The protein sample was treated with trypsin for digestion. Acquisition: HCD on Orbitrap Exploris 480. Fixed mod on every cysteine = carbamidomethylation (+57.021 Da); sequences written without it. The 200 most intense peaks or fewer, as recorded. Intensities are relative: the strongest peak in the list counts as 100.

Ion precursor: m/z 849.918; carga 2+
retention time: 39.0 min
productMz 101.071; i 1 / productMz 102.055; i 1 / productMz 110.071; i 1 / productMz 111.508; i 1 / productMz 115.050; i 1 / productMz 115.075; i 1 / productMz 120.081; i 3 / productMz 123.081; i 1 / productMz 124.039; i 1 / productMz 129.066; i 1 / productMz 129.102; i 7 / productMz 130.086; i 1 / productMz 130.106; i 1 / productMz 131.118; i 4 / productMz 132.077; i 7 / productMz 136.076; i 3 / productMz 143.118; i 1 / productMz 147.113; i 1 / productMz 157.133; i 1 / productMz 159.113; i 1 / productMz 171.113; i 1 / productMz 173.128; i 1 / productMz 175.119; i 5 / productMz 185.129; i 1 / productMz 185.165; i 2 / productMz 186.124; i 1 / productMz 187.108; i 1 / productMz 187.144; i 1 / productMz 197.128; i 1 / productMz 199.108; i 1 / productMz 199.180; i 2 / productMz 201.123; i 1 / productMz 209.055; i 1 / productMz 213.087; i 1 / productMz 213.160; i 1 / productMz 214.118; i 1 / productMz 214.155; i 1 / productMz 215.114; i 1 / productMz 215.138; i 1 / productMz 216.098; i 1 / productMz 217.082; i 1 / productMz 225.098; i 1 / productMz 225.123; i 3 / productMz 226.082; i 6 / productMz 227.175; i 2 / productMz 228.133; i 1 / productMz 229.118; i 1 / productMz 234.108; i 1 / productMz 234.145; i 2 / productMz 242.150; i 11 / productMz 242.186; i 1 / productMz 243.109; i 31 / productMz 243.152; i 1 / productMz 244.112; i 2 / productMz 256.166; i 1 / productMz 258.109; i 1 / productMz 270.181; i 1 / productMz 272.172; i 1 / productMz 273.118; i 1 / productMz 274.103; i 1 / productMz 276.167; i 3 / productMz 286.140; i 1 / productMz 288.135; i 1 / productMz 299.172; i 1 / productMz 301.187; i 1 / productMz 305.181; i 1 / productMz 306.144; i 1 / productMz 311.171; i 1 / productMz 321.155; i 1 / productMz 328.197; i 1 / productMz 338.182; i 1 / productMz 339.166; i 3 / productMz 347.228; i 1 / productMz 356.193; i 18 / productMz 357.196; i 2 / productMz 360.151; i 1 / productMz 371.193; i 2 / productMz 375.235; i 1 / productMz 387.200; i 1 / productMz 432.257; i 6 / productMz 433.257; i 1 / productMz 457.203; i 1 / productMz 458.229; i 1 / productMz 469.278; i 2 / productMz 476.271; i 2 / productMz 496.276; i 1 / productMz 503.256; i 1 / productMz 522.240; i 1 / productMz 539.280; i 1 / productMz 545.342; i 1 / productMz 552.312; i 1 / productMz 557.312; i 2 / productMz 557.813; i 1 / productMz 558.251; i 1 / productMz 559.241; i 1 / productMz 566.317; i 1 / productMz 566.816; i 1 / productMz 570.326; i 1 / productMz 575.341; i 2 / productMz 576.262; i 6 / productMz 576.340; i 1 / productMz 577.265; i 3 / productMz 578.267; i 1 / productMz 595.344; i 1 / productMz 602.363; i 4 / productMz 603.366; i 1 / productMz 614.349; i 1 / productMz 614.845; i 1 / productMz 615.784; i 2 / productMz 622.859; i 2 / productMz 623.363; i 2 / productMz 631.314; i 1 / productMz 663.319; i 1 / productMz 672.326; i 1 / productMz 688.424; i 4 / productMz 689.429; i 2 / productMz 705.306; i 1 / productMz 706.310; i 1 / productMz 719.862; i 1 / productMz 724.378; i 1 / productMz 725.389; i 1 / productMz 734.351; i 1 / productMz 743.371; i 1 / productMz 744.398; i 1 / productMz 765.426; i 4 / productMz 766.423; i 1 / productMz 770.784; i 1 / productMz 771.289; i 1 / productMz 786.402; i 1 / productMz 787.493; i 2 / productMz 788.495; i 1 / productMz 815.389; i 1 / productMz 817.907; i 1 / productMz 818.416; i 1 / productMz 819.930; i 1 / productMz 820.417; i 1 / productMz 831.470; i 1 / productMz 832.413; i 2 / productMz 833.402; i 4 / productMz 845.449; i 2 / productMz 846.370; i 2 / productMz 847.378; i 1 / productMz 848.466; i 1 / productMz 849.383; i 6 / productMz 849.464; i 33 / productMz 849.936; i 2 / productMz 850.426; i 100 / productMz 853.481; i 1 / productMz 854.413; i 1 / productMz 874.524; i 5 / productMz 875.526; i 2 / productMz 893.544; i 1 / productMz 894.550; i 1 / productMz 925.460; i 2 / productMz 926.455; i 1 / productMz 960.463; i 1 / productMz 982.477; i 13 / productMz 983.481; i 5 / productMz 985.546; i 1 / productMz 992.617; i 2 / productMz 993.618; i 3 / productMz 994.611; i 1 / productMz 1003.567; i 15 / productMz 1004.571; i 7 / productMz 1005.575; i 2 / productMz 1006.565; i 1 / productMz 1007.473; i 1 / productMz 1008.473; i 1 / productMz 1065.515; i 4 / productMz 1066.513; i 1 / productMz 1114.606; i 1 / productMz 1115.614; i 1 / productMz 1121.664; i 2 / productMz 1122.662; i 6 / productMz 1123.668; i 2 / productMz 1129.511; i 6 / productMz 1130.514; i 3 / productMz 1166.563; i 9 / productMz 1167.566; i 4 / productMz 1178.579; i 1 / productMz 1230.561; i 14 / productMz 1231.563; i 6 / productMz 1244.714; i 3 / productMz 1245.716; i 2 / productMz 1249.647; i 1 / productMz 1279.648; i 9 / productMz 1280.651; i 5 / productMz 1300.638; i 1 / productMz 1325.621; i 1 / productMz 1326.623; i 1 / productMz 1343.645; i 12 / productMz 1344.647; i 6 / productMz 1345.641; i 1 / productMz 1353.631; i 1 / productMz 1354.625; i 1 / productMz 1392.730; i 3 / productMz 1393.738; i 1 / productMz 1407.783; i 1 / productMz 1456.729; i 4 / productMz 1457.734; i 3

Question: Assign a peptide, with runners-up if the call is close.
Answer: NQILTM[Oxidation]GCYGIGVTR 0.99

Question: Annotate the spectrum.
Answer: 101.071 imm Q, 136.076 imm Y, 143.118 internal GI-28, 171.113 internal GI, 173.128 internal VT-28, 175.119 y1, 187.144 internal LT-28, 197.128 internal LT-18, 199.180 internal IL-28, 201.123 internal VT, 214.155 internal QI-28, 215.114 a2, 215.138 internal LT, 225.098 b2-18, 226.082 b2-17, 227.175 internal IL, 228.133 internal GIG, 242.150 internal QI, 243.109 b2, 243.152 internal QI 13C, 244.112 b2 13C, 270.181 internal IGV, 276.167 y2, 328.197 a3, 338.182 b3-18, 339.166 b3-17, 356.193 b3, 357.196 b3 13C, 375.235 y3, 432.257 y4, 433.257 y4 13C, 469.278 b4, 545.342 y5, 552.312 b5-18, 570.326 b5, 602.363 y6, 603.366 y6 13C, 615.784 y11^2+, 663.319 y12-18^2+, 672.326 y12^2+, 719.862 y13-18^2+, 765.426 y7, 766.423 y7 13C, 925.460 y8, 926.455 y8 13C, 982.477 y9, 983.481 y9 13C, 1065.515 y10-64, 1066.513 y10-64 13C, 1129.511 y10, 1130.514 y10 13C, 1166.563 y11-64, 1167.566 y11-64 13C, 1230.561 y11, 1231.563 y11 13C, 1279.648 y12-64, 1280.651 y12-64 13C, 1343.645 y12, 1344.647 y12 13C, 1345.641 y12 13C2, 1392.730 y13-64, 1393.738 y13-64 13C, 1456.729 y13, 1457.734 y13 13C

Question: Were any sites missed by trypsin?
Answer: No, none.

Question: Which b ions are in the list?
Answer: b2, b3, b4 and b5.

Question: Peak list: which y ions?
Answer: y1, y2, y3, y4, y5, y6, y7, y8, y9, y10, y11, y12 and y13.

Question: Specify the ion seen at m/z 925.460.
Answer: Peak at m/z 925.460, assigned y8: the last 8 residues (CYGIGVTR), charge 1+.